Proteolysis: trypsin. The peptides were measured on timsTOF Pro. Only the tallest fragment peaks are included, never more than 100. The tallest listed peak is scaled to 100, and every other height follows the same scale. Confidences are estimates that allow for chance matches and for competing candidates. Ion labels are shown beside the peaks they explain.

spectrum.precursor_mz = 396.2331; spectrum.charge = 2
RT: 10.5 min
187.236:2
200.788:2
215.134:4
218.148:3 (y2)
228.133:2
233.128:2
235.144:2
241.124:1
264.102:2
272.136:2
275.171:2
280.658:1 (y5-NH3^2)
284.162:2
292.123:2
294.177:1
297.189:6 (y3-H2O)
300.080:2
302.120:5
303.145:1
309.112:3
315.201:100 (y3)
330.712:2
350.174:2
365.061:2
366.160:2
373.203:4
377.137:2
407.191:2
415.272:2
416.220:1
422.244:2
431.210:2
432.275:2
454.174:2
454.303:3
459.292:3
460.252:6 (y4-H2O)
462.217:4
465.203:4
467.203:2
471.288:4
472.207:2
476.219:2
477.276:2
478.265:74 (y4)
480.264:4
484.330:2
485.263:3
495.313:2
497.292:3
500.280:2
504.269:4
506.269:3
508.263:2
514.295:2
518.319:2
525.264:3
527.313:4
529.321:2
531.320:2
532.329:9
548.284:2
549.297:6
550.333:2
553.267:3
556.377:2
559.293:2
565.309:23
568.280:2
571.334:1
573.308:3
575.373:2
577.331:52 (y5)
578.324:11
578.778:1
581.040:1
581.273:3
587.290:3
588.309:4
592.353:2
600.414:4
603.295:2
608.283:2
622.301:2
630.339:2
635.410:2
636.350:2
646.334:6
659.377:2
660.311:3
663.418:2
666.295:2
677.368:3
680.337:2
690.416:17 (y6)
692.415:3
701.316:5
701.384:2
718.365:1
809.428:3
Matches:
1. TLVYPAK (0.99)
Modifications: none
Formula: C38H62N8O10
Error: -9.1 ppm
Bond coverage: 5 of 6
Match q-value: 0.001
Neutral mass: 790.452 Da